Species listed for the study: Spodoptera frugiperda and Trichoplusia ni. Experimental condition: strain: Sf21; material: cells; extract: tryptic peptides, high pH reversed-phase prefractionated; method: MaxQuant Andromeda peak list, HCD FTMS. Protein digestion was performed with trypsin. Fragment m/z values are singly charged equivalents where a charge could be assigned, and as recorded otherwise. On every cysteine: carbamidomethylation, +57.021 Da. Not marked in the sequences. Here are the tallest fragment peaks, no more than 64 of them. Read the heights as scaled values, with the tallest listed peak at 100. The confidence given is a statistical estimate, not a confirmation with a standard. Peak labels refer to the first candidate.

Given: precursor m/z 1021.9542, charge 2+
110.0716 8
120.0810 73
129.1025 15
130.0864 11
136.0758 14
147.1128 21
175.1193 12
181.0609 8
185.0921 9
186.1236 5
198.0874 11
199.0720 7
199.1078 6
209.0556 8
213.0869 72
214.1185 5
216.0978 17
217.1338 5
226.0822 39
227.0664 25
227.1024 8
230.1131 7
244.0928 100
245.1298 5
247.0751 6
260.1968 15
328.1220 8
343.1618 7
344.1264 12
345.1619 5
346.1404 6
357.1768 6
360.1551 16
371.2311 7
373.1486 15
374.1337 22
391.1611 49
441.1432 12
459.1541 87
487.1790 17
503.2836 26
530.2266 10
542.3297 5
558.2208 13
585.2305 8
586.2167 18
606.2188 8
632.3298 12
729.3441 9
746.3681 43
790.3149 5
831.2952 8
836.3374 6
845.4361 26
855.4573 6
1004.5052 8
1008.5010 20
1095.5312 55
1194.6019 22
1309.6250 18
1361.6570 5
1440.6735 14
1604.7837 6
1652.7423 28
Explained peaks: F immonium 120.0810 | y1-H2O 129.1025 | y1-NH3 130.0864 | Y immonium 136.0758 | y1 147.1128 | int. PD-CO 185.0921 | int. VN-CO 186.1236 | int. PD 213.0869 | int. VN 214.1185 | a2 216.0978 | int. FP-CO 217.1338 | b2-H2O 226.0822 | b2-NH3 227.0664 | b2 244.0928 | int. FP 245.1298 | int. DM 247.0751 | y2 260.1968 | int. VNE 343.1618 | int. PDM 344.1264 | int. MDV 346.1404 | int. NEI 357.1768 | int. DFP 360.1551 | y3-H2O 371.2311 | b3-H2O 373.1486 | b3-NH3 374.1337 | b3 391.1611 | int. PDMD 459.1541 | int. NENE 487.1790 | y4 503.2836 | int. PDMDV 558.2208 | b5-H2O 585.2305 | b5-NH3 586.2167 | y5 632.3298 | y6-NH3 729.3441 | y6 746.3681 | b7-H2O 831.2952 | y7 845.4361 | y8 1008.5010 | y9 1095.5312 | y10 1194.6019 | y11 1309.6250 | y12 1440.6735 | y14 1652.7423
Suggested sequence: QDFPDMDVSYVNENEIK
P(correct): 0.99
Runners-up: nothing close
Modifications: none; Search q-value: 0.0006; Protein's organism: Spodoptera frugiperda; Stretches of unproven order: Q1-D2, P4-D5, N14-E15